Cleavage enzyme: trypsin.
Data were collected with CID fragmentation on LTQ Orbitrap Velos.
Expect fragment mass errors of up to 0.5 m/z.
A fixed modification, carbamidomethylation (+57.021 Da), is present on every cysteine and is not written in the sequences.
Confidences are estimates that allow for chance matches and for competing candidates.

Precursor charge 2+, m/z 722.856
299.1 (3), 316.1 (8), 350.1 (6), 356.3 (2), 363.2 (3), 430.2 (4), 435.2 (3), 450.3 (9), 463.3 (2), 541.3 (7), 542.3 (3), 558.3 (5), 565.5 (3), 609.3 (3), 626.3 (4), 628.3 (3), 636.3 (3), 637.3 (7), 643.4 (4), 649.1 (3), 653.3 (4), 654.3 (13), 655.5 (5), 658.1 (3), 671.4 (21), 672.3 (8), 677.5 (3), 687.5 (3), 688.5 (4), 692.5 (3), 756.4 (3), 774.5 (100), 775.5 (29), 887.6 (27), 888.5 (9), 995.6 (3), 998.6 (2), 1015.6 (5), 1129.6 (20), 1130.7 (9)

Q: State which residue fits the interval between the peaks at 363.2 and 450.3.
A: A difference of 87.1 is observed; it matches serine (S), residue mass 87.0.

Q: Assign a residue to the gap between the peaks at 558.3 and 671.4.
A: Gap: 113.1 | Match: leucine or isoleucine (L/I) | Residue mass: 113.1

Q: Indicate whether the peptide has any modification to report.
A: No.

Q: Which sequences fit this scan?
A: WENQLPNLSTDK
Confidence in the match: near certain
Could also be: none

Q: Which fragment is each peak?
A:
ion	m/z
y3	363.2
y4	450.3
y6	677.5
y7	774.5
y8	887.6
y9	1015.6
y10	1129.6
y10(2+)	565.5
b2	316.1
b3	430.2
b4	558.3
b5	671.4
b8	995.6
y7-H2O	756.4
y9-NH3	998.6
b4-NH3	541.3
b5-H2O	653.3
b5-NH3	654.3
a5	643.4
b4-NH3 iso1	542.3
b5-NH3 iso1	655.5
b5 iso1	672.3
y7 iso1	775.5
y8 iso1	888.5
y10 iso1	1130.7